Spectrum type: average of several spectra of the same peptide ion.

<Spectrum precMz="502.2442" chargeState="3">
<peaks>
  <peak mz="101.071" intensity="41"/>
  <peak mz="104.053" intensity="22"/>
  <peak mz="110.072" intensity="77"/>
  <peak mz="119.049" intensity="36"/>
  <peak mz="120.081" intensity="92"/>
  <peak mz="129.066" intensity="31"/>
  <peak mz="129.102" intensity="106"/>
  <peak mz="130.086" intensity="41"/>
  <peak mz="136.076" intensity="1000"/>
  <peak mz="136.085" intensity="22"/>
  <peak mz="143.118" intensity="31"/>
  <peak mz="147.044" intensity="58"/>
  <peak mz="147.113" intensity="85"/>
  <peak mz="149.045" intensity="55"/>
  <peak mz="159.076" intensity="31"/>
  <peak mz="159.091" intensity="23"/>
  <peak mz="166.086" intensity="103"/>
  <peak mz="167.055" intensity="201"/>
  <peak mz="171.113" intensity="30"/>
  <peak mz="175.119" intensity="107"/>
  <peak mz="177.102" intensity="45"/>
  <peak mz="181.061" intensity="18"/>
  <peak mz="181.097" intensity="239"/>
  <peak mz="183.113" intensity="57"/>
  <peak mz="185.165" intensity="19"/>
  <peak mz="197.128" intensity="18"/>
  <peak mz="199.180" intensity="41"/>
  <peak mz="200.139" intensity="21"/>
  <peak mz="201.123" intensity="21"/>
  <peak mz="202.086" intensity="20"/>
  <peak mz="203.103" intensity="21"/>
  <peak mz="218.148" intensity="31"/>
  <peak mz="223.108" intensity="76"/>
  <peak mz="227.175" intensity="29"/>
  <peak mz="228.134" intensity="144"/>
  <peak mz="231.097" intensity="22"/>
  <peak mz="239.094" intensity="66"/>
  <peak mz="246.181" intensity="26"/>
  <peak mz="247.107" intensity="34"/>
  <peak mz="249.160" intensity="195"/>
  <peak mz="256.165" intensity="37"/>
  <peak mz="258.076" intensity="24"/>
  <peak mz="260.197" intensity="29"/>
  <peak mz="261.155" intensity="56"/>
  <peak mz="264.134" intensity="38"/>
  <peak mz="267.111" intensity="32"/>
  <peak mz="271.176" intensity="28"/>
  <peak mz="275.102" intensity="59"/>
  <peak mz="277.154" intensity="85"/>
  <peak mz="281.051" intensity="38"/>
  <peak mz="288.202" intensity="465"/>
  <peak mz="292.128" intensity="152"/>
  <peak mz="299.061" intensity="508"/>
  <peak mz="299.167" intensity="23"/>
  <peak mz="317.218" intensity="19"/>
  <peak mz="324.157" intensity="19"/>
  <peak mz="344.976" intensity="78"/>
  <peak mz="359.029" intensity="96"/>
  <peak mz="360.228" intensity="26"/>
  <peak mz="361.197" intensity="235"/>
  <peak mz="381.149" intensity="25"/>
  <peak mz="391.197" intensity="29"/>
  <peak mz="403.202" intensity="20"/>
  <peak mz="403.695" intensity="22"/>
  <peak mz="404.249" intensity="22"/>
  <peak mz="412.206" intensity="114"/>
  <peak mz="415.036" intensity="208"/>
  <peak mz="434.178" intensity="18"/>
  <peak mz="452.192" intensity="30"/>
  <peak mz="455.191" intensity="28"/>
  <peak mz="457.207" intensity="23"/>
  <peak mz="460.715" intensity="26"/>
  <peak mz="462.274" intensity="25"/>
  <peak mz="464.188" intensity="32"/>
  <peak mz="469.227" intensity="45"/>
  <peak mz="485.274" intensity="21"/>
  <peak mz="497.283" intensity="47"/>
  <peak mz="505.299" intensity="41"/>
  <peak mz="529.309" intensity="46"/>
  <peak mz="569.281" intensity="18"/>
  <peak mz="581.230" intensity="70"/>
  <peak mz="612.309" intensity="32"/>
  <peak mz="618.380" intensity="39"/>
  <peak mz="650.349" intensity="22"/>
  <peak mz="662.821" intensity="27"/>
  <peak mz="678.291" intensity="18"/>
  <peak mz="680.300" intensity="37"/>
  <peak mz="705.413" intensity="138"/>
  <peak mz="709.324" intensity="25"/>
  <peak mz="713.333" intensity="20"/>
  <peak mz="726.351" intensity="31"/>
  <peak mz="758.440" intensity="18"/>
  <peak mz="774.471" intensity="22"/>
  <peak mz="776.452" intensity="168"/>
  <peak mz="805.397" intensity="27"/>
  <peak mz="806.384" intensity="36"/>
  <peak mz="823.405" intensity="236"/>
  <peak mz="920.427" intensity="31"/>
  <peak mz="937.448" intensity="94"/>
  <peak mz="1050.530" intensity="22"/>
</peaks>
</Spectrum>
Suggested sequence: YQYLNPNDHVNK (99%)
Theoretical neutral mass: 1503.7106 Da
Share of listed intensity explained: 35%
Bond coverage: 9 of 11
Protein match: Aspartate ammonia-lyase (aspA, P0AC38)
Position in protein: 129-140
Taxon: Escherichia coli
Order taken from the database: Y1-Q2, H9-V10
What each peak is:
101.071  imm Q
110.072  imm H
129.102  y1-H2O
130.086  y1-NH3
136.076  imm Y
147.113  y1
261.155  y2
264.134  a2
275.102  b2-NH3
292.128  b2
391.197  internal YLN
403.202  y7-H2O^2
403.695  y7-NH3^2
412.206  y7^2
455.191  b3
460.715  y8-NH3^2
464.188  internal PNDH
469.227  y8^2
497.283  y4
612.309  y5
662.821  y11-NH3^2
709.324  y6-NH3
726.351  y6
805.397  y7-H2O
806.384  y7-NH3
823.405  y7
920.427  y8-NH3
937.448  y8
1050.530  y9

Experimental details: Taxon: Escherichia coli. The fragments were produced by HCD.